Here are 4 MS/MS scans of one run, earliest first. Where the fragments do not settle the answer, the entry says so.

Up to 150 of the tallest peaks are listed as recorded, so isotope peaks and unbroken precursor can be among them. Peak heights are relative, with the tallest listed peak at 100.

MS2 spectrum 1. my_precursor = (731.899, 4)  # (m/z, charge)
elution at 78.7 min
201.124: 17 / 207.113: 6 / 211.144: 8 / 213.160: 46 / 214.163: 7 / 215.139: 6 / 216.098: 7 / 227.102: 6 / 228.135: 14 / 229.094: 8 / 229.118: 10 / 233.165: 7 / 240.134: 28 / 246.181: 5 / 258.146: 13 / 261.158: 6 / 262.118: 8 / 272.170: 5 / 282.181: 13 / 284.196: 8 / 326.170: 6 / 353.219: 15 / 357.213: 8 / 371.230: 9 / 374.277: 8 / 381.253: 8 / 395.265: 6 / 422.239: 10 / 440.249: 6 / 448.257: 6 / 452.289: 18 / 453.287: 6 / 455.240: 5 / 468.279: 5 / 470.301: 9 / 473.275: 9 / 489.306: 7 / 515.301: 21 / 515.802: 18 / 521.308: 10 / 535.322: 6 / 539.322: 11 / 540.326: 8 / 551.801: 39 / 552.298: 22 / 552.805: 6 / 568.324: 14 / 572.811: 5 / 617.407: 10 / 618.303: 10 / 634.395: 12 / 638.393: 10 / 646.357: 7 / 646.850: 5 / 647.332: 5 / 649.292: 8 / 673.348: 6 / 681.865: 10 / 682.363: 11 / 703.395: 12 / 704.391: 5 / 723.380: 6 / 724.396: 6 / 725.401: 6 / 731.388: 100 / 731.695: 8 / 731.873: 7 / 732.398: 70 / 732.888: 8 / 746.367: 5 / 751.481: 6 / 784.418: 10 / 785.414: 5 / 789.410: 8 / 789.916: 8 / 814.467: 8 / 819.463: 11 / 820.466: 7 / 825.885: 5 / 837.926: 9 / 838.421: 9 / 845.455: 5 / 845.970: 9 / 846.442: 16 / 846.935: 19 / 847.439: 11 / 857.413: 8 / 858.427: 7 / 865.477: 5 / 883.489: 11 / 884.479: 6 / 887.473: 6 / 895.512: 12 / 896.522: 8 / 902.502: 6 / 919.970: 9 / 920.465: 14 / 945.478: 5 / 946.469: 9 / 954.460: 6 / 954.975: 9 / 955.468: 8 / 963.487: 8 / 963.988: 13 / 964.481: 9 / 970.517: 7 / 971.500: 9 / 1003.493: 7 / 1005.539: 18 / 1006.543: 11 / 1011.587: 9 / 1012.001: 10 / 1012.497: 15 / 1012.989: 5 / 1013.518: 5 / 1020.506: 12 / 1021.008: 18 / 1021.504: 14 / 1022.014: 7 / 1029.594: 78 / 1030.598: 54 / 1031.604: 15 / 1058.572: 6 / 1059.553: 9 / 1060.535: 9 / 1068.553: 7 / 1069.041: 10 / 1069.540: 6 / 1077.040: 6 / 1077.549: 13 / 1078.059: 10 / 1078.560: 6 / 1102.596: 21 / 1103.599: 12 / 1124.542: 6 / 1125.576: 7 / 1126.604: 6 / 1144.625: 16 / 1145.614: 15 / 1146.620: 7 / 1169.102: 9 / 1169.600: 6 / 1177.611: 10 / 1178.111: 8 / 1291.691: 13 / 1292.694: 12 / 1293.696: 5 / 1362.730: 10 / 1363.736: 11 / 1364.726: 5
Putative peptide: LVASVVSILNSFNNTAFDPLSDKDKVK as its M+3 isotope
Reliability: 95%
Lower-ranked matches: n/a
Assignments: b2 at 213.160 | b2 isotope at 214.163 | internal-VAS-H2O at 240.134 | y2 at 246.181 | internal-VAS at 258.146 | b3 at 284.196 | internal-DPL at 326.170 | b4-H2O at 353.219 | internal-VASV at 357.213 | b4 at 371.230 | y3 at 374.277 | b5-H2O at 452.289 | b5 at 470.301 | y4 at 489.306 | y9 2+ at 515.301 | y9 2+ isotope at 515.802 | y10 2+ at 572.811 | b7-H2O at 638.393 | y12-NH3 2+ at 673.348 | y12 2+ at 681.865 | y12 2+ isotope at 682.363 | y13-H2O 2+ at 723.380 | b8-H2O at 751.481 | y14 2+ at 789.410 | y14 2+ isotope at 789.916 | y7 at 819.463 | y7 isotope at 820.466 | y15-NH3 2+ at 837.926 | y15-NH3 2+ isotope at 838.421 | y15 2+ at 846.442 | y16 2+ at 919.970 | y16 2+ isotope at 920.465 | y17-NH3 2+ at 954.975 | y17-NH3 2+ isotope at 955.468 | y17 2+ at 963.487 | y17 2+ isotope at 963.988 | y9-H2O at 1011.587 | y18-NH3 2+ at 1012.001 | y18-NH3 2+ isotope at 1012.497 | y18 2+ at 1020.506 | y18 2+ isotope at 1021.008 | y18 2+ 2nd isotope at 1021.504 | y18 2+ 3rd isotope at 1022.014 | y9 at 1029.594 | y9 isotope at 1030.598 | y9 2nd isotope at 1031.604 | y19 2+ at 1077.040 | y19 2+ isotope at 1077.549 | y19 2+ 2nd isotope at 1078.059 | y19 2+ 3rd isotope at 1078.560 | y10-H2O at 1126.604 | y10 at 1144.625 | y11 at 1291.691 | y11 isotope at 1292.694 | y11 2nd isotope at 1293.696 | y12 at 1362.730 | y12 isotope at 1363.736

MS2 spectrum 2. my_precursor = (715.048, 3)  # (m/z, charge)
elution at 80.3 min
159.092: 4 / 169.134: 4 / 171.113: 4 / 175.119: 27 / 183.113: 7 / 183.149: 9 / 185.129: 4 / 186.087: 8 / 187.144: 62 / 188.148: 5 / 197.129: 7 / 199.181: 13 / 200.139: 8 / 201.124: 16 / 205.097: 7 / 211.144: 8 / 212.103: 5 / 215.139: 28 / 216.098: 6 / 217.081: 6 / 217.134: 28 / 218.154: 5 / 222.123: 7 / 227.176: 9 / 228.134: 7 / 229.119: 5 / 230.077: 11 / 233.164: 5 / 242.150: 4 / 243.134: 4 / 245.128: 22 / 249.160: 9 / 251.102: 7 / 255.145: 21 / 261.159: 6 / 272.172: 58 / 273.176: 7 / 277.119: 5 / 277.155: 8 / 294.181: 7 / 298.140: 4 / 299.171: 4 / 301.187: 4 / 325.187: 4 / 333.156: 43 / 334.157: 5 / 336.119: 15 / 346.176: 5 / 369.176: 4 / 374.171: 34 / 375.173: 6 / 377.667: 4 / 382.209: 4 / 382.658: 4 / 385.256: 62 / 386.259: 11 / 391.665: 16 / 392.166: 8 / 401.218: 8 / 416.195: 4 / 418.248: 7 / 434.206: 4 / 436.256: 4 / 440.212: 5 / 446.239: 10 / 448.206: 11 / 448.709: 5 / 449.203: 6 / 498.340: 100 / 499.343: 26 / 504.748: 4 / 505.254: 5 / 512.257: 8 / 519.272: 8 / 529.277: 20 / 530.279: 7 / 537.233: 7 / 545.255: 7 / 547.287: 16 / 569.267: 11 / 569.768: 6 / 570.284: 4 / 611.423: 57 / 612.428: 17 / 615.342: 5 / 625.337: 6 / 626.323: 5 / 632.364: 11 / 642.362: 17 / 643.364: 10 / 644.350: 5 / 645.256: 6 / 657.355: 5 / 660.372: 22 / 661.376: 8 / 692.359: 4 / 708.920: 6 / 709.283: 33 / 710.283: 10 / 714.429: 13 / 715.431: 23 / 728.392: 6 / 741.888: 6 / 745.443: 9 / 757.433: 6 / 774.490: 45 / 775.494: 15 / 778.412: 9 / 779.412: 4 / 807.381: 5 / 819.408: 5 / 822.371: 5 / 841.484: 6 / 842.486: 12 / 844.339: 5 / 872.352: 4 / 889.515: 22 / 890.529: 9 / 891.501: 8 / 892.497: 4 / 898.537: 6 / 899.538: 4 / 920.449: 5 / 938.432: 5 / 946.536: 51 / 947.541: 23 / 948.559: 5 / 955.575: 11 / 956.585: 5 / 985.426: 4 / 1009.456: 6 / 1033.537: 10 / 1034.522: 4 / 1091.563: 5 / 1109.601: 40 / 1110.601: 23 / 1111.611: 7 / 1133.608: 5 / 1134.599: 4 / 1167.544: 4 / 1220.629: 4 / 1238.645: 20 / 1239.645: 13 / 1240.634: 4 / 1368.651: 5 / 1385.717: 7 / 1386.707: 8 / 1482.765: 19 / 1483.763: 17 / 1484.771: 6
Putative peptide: TIFGQIPFEYGDYLIIPR as its M+1 isotope
Reliability: 99%
Lower-ranked matches: n/a
Assignments: y1 at 175.119 | internal-IP-CO at 183.149 | internal-GQ at 186.087 | a2 at 187.144 | a2 isotope at 188.148 | b2-H2O at 197.129 | internal-LI-CO at 199.181 | internal-FG at 205.097 | internal-IP at 211.144 | b2 at 215.139 | internal-PF-CO at 217.134 | internal-LI at 227.176 | internal-IF-CO at 233.164 | internal-QI at 242.150 | internal-PF at 245.128 | internal-YL-CO at 249.160 | y2-NH3 at 255.145 | internal-IF at 261.159 | y2 at 272.172 | y2 isotope at 273.176 | internal-FE at 277.119 | internal-YL at 277.155 | internal-GQI at 299.171 | internal-FGQ at 333.156 | internal-FGQ isotope at 334.157 | internal-YGD at 336.119 | internal-PFE at 374.171 | internal-PFE isotope at 375.173 | y3 at 385.256 | y3 isotope at 386.259 | b4-H2O at 401.218 | y7-H2O 2+ at 436.256 | internal-IFGQ at 446.239 | internal-GDYL at 449.203 | y4 at 498.340 | y4 isotope at 499.343 | b5-H2O at 529.277 | b5-H2O isotope at 530.279 | internal-PFEY at 537.233 | b5 at 547.287 | y5 at 611.423 | y5 isotope at 612.428 | b6-H2O at 642.362 | b6-H2O isotope at 643.364 | b6 at 660.372 | b6 isotope at 661.376 | internal-PFEYGD at 709.283 | internal-PFEYGD isotope at 710.283 | y12 2+ at 741.888 | b7 at 757.433 | y6 at 774.490 | y6 isotope at 775.494 | y7 at 889.515 | y8 at 946.536 | y8 isotope at 947.541 | b9 at 1033.537 | y9 at 1109.601 | y9 isotope at 1110.601 | y9 2nd isotope at 1111.611 | y10-H2O at 1220.629 | y10 at 1238.645 | y10 isotope at 1239.645 | b12 at 1368.651 | y11 at 1385.717 | y12 at 1482.765 | y12 isotope at 1483.763 | y12 2nd isotope at 1484.771

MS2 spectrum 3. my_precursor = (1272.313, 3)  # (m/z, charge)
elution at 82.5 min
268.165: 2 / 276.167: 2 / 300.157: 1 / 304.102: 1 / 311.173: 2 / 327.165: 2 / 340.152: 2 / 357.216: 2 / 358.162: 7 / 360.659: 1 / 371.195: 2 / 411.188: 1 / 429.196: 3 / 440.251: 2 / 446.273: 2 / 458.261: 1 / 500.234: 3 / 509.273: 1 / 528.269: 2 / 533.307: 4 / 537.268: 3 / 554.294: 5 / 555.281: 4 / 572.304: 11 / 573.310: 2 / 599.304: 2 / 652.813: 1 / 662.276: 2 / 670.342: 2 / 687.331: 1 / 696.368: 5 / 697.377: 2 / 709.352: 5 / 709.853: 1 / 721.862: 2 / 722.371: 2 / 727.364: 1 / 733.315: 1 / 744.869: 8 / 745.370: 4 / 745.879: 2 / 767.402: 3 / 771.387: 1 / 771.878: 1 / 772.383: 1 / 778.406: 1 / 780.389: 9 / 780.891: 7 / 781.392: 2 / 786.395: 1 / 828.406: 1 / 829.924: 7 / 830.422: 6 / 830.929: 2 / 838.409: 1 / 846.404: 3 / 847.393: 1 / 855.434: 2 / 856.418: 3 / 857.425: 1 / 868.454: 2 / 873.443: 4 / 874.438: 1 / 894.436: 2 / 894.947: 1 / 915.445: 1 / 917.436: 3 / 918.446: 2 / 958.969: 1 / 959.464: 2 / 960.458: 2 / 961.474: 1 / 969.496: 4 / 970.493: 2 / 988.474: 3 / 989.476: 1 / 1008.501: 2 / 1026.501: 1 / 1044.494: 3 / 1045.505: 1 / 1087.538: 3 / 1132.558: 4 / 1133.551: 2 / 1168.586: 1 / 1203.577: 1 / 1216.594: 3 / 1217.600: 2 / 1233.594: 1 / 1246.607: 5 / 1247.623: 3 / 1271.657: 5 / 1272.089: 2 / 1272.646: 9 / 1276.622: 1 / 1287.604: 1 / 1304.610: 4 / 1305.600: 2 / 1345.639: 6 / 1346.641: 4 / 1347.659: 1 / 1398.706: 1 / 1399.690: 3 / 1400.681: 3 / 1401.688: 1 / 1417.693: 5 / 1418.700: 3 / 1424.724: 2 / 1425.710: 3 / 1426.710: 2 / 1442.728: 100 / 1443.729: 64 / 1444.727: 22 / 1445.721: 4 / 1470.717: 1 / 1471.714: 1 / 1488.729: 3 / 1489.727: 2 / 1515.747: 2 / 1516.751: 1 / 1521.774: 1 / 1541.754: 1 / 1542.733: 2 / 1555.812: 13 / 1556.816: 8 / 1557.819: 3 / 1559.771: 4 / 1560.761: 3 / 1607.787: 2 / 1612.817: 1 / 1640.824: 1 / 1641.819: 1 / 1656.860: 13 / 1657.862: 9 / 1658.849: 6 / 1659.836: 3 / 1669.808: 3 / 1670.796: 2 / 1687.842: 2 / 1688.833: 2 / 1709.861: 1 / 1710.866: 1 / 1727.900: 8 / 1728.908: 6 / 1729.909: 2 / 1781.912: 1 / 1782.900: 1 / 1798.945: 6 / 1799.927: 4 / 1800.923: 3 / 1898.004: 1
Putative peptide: ITAATNPGFSTGDAIAAVEEVAATLPVNYTTAYSGLTR as its M+1 isotope
Reliability: 99%
Lower-ranked matches: n/a
Assignments: b3-H2O at 268.165 | y2 at 276.167 | internal-DAI at 300.157 | internal-PVN at 311.173 | internal-VEE-H2O at 340.152 | b4 at 357.216 | internal-VEE at 358.162 | internal-DAIA at 371.195 | internal-AVEE at 429.196 | b5-H2O at 440.251 | y4 at 446.273 | b5 at 458.261 | y5 at 533.307 | b6-H2O at 554.294 | b6-NH3 at 555.281 | b6 at 572.304 | b6 isotope at 573.310 | y6 at 696.368 | y6 isotope at 697.377 | b8-NH3 at 709.352 | y13 2+ at 721.862 | y7 at 767.402 | y14 2+ at 778.406 | b9-H2O at 855.434 | b9-NH3 at 856.418 | b9-NH3 isotope at 857.425 | y8 at 868.454 | b9 at 873.443 | y9 at 969.496 | y9 isotope at 970.493 | b11-NH3 at 1044.494 | b11-NH3 isotope at 1045.505 | y10 at 1132.558 | y11 at 1246.607 | a14 at 1276.622 | b14 at 1304.610 | b15-H2O at 1399.690 | b15 at 1417.693 | b15 isotope at 1418.700 | y13-H2O at 1424.724 | y13-NH3 at 1425.710 | y13-NH3 isotope at 1426.710 | y13 at 1442.728 | y13 isotope at 1443.729 | y13 2nd isotope at 1444.727 | y13 3rd isotope at 1445.721 | b16-H2O at 1470.717 | b16-NH3 at 1471.714 | b16 at 1488.729 | b16 isotope at 1489.727 | b17-H2O at 1541.754 | b17-NH3 at 1542.733 | y14 at 1555.812 | y14 isotope at 1556.816 | y14 2nd isotope at 1557.819 | b17 at 1559.771 | b17 isotope at 1560.761 | y32-H2O 2+ at 1612.817 | b18-H2O at 1640.824 | b18-NH3 at 1641.819 | y15 at 1656.860 | y15 isotope at 1657.862 | y16 at 1727.900 | y16 isotope at 1728.908 | y16 2nd isotope at 1729.909 | y17-NH3 at 1781.912 | y17 at 1798.945 | y18 at 1898.004

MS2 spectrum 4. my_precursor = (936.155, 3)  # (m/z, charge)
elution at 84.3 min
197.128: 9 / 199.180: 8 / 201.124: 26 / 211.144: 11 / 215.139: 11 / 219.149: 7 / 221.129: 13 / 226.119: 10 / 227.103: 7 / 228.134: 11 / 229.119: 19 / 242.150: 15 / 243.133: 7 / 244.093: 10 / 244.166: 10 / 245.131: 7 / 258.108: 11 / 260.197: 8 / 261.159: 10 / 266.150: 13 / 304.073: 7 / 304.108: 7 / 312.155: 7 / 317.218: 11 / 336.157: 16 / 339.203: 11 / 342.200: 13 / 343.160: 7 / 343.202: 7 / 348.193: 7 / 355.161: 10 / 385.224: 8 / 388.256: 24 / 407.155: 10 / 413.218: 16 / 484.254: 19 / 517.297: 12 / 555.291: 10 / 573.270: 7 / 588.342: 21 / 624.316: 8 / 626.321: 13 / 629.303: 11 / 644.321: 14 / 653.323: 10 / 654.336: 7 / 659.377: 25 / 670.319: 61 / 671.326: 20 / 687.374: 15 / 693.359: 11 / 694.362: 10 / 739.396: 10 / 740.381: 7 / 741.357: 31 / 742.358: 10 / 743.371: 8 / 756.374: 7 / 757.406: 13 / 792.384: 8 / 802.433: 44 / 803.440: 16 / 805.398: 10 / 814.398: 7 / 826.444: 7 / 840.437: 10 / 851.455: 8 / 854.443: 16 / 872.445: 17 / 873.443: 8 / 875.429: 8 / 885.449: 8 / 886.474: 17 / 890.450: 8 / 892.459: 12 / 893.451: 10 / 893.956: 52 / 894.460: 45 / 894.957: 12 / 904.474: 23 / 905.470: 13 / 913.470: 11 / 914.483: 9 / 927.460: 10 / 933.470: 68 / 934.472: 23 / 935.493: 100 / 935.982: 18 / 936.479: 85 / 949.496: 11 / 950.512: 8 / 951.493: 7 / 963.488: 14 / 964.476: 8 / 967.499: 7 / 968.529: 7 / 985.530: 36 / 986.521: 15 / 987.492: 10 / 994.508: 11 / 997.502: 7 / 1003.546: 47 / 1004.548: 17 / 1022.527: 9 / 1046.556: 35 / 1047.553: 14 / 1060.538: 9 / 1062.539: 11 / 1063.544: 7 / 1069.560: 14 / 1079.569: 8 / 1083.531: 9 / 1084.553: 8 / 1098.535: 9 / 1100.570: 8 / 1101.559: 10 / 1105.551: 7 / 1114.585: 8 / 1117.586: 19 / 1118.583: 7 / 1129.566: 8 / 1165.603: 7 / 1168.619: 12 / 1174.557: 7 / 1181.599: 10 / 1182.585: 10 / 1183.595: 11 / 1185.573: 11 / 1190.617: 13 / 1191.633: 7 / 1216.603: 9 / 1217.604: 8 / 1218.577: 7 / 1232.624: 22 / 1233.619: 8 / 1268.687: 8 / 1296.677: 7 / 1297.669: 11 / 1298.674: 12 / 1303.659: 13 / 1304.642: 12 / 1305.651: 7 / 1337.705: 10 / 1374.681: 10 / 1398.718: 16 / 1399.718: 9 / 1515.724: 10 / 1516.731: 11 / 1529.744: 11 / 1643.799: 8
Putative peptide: VGADTTIIFVPPAFAADAIM(ox)EAAEAGIK as its M+1 isotope
Reliability: 70%
Lower-ranked matches: n/a
Assignments: b3 at 228.134 | y2 at 260.197 | y3 at 317.218 | b4 at 343.160 | y4 at 388.256 | y5 at 517.297 | y6 at 588.342 | y13-H2O 2+ at 644.321 | y13 2+ at 653.323 | y7 at 659.377 | parent-CH4SO 3+ at 914.483 | y11-H2O at 1101.559 | y12-H2O at 1216.603 | y12-H2O isotope at 1217.604

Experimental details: This sample is of Maribacter sp. MAR_2009_72 origin. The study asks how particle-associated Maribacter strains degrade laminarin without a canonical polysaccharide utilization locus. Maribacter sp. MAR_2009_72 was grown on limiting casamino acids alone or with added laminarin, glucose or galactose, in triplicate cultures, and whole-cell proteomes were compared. Conditions of this sample: strain: MAR_2009_72 (DSM 29384); material: cells; medium: HaHa_100V with 0.3 g/L casamino acids; treatment: galactose; dose: 2 g/L; time: harvest at OD600 0.25. The enzyme used for digestion was trypsin. Instrument: Q Exactive HF, HCD.